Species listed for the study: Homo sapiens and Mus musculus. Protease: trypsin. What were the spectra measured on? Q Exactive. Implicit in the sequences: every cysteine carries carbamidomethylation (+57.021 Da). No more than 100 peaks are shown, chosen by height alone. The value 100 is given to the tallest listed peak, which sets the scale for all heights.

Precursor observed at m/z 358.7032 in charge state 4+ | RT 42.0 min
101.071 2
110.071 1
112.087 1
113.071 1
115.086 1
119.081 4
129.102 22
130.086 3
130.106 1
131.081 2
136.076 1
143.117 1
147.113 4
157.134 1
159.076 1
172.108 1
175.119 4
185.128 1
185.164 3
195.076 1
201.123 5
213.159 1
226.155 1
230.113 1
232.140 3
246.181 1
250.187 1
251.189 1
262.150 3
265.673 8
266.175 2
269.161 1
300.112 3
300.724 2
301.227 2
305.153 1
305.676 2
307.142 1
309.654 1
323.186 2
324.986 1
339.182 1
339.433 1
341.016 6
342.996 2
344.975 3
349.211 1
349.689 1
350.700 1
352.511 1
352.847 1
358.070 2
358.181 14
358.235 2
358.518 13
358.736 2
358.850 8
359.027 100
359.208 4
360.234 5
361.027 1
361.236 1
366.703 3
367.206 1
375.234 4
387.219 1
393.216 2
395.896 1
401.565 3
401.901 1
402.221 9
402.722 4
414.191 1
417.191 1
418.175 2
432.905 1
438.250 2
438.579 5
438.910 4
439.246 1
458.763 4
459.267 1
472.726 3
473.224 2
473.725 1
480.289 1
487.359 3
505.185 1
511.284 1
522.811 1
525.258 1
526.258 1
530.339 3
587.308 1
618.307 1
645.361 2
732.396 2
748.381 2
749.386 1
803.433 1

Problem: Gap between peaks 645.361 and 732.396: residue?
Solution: Here the gap is 87.035, a match for serine (S) with its residue mass of 87.032.

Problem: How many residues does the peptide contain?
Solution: It has 14 residues.

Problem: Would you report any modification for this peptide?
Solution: No, none.

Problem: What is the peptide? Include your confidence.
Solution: TQGTKIASDGLKGR [0.99]

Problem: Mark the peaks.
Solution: 175.119 y1; 232.140 y2; 530.339 y5; 265.673 y5++; 645.361 y6; 323.186 y6++; 732.396 y7; 366.703 y7++; 803.433 y8; 402.221 y8++; 458.763 y9++; 522.811 y10++; 401.565 y12+++; 230.113 b2; 350.700 b7++; 172.108 y3-NH3++; 393.216 y8-H2O++; 101.071 immonium Q; 112.087 immonium R-NH3; 266.175 y5++ isotope; 367.206 y7++ isotope; 401.901 y12+++ isotope; 402.722 y8++ isotope; 459.267 y9++ isotope

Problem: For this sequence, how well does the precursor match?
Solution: Computed m/z 358.7033, giving -0.3 ppm error.

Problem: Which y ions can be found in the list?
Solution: y1, y2, y5, y6, y7, y8, y9, y10 and y12.

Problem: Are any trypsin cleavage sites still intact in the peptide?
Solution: Missed after K5 and K12; count 2.